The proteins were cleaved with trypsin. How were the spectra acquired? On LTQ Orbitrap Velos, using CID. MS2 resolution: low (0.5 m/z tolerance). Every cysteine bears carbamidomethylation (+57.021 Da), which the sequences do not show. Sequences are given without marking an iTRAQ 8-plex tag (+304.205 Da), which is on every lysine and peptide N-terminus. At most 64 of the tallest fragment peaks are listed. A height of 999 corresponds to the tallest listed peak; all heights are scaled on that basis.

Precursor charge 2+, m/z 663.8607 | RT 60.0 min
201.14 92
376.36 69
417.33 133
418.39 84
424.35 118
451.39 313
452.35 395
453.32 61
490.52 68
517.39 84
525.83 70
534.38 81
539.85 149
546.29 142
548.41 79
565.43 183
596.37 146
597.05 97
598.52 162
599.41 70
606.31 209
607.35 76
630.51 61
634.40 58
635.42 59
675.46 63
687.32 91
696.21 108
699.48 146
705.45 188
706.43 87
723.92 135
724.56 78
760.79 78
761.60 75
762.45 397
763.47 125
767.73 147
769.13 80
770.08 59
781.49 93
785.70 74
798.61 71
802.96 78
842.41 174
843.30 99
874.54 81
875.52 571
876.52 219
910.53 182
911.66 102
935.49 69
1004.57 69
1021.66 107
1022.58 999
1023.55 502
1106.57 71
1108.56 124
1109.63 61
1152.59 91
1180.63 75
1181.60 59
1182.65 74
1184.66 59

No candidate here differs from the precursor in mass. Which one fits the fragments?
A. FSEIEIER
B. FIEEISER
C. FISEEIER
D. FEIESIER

Selected: C, FISEEIER.

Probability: 99%
Assignments:
mz,ion
417.33,y3
546.29,y4
675.46,y5
762.45,y6
875.52,y7
452.35,b1
565.43,b2
781.49,b4
910.53,b5
1152.59,b7
548.41,b2-NH3
634.40,b3-H2O
635.42,b3-NH3
424.35,a1
453.32,b1 13C
876.52,y7 13C
911.66,b5 13C